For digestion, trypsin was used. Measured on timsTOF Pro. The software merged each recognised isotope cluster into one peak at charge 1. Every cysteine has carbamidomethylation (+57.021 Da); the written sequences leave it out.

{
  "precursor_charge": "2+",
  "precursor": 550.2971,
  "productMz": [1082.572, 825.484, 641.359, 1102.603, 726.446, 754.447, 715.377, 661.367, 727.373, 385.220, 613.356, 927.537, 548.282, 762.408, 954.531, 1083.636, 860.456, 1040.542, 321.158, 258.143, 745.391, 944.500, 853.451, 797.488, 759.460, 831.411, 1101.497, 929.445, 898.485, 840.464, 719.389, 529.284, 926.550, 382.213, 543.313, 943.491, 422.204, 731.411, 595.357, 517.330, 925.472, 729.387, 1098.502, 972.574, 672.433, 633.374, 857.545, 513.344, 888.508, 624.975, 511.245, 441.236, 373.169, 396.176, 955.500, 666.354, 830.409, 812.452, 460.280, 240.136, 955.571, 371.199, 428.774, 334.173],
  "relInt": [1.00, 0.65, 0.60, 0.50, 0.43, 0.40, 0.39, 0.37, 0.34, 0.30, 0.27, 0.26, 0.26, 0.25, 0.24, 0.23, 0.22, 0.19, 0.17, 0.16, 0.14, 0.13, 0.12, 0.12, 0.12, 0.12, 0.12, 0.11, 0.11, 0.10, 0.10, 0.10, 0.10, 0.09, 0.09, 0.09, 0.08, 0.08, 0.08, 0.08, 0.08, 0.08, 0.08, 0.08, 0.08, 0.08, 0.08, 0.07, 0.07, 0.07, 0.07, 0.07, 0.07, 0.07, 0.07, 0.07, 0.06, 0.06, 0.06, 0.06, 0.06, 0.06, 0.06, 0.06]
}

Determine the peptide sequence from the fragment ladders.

The precursor's neutral mass is 1098.580 Da, given m/z 550.2971 and charge 2+.

From a start of water plus a proton (19.018), the y ions read from the C-terminal end:
y? 715.377: +696.359 = a gap that this step does not resolve
y? 830.409: +115.032 = D
y? 943.491: +113.082 = L/I
What remains between the final y ion and the whole peptide (MH+)? 156.10 = R

b series from the N-terminal end, starting value H+ (1.007):
b? 385.220: +384.213 = a gap that this step does not resolve
b? 548.282: +163.062 = Y
b? 661.367: +113.085 = L/I
b? 762.408: +101.041 = T
b? 925.472: +163.064 = Y
Last b ion to whole peptide (MH+, less water): 156.10 = R

So the match is RLDYITYR, and its mass works out to 1098.582 Da. The masses do not tell L from I, so that choice is not read from the ladders.

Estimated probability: 99%
Peak labels:
- 321.158: y2-NH3
- 385.220: b3
- 422.204: y3-NH3
- 548.282: b4
- 633.374: a5
- 661.367: b5
- 715.377: y5
- 745.391: b6-NH3
- 762.408: b6
- 830.409: y6
- 925.472: b7
- 943.491: y7